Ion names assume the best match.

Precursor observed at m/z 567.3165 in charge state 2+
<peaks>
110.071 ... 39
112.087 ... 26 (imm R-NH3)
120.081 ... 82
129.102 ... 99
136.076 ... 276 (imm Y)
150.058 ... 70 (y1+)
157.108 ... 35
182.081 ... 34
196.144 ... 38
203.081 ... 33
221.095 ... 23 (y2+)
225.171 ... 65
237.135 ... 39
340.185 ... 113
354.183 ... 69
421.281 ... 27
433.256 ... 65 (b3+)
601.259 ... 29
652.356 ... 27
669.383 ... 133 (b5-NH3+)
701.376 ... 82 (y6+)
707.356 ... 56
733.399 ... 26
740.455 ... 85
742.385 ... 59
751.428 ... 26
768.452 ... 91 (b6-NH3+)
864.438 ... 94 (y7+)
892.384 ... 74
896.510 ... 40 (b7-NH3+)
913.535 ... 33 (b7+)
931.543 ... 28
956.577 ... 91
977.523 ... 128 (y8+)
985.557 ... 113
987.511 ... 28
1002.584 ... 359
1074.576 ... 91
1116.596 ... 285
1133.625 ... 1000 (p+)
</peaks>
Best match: RLYPRVQAM 0.99
Precursor mass error: +0.8 ppm
From protein: E3 ubiquitin-protein ligase UBR5 (UBR5, O95071)
Location: 2400-2408
Species: Homo sapiens
Measured neutral mass: 1132.618 Da
Order not shown by the fragments: P4-Q7

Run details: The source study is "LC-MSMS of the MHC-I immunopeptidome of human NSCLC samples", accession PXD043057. The sample comes from Homo sapiens. Sample details: material: lung tumor tissue; clinical group: non-small cell lung carcinoma; extract: MHC class I immunoprecipitation (W6/32), eluted peptides. No protease was added before measurement. The spectra were recorded on orbitrap.